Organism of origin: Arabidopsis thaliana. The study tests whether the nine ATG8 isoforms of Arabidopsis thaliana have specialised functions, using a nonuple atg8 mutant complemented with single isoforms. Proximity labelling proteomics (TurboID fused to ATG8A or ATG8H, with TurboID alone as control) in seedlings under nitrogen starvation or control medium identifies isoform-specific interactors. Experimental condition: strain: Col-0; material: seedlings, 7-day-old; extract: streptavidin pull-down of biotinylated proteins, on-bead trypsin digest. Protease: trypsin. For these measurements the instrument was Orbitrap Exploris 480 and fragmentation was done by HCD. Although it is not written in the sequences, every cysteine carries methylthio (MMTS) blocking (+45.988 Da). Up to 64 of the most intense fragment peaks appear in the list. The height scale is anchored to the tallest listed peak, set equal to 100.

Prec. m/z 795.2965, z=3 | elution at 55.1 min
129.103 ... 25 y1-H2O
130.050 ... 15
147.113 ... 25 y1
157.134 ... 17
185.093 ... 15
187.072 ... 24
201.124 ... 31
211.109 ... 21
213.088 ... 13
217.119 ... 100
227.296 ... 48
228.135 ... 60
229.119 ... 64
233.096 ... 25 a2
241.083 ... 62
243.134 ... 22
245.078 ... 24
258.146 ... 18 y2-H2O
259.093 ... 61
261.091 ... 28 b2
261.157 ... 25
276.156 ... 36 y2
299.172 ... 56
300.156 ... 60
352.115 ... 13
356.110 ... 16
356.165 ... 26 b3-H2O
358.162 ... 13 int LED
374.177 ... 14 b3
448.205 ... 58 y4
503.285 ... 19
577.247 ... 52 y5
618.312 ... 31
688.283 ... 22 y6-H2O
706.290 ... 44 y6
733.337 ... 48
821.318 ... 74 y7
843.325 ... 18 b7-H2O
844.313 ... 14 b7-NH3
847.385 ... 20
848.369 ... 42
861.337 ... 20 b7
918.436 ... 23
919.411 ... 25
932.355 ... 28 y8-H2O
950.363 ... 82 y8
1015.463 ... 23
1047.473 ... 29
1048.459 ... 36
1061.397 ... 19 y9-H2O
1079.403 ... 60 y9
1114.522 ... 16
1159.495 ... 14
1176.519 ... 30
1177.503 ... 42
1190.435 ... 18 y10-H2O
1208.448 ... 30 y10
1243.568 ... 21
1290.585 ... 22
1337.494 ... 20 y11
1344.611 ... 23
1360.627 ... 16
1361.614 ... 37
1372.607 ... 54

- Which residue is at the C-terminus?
  The residue is lysine (K).

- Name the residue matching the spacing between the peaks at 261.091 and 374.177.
  The interval measures 113.086 and matches leucine or isoleucine (L/I), residue mass 113.084.

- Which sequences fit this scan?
  EMLEDNEGEEEEEDEEGDEK
Match confidence: 0.99
Close rivals: none